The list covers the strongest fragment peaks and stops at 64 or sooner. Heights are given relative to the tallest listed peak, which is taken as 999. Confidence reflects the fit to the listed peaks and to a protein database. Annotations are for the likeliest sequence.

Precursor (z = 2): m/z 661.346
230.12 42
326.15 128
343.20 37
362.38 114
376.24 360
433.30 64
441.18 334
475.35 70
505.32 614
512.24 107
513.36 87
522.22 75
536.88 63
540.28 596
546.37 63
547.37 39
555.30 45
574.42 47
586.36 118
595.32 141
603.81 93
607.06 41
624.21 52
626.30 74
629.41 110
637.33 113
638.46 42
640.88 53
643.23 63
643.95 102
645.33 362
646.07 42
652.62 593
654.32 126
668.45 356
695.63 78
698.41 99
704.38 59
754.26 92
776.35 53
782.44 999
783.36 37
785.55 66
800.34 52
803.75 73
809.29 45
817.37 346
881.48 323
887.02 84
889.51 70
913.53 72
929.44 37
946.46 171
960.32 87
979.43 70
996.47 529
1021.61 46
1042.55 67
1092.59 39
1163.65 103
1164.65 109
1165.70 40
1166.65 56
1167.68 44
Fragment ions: y1 +K(+229.16) (376.24), y2 +E (505.32), y3 +Y (668.45), y4 +N (782.44), y5 +V (881.48), y6 +D (996.47), y7 2+ +I (555.30), y8 2+ +P (603.81), b3 +DPI (326.15), b4 +D (441.18), b5 +V (540.28), b6 +N (654.32), b7 +Y (817.37), b8 +E (946.46), y6-NH3 (979.43), y7-NH3 (1092.59), b5-H2O (522.22), b6-NH3 (637.33), b7-NH3 (800.34), b8-NH3 (929.44), a5 (512.24), a6 (626.30), precursor-H2O 2+ (652.62), b6-NH3 isotope (638.46), y4 isotope (783.36)
Proposed peptide: DPIDVNYEK(+229.16)
Match confidence: secure
Lower-ranked matches: none
Mods: a TMT 6/10/11-plex tag on K9; Calculated mass: 1320.6764 Da; Backbone bonds with an ion: 8 of 8; Protein's organism: Homo sapiens; Neutral mass: 1320.677 Da

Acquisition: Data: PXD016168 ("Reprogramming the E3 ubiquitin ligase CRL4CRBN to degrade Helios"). In terms of species, the sample is from Homo sapiens. Experimental condition: run type: fraction series; strain: Jurkat; material: cells; health: T-cell acute lymphoblastic leukemia cell line; time: 4 hours; tmt channels: vehicle (DMSO) x3, ALV1 1 µM, ALV2 1 µM; fraction: 4. Protease used: trypsin. Fragmentation was carried out by CID, with Orbitrap Fusion Lumos as the instrument. The fragment scans are low resolution (about ±0.5 m/z).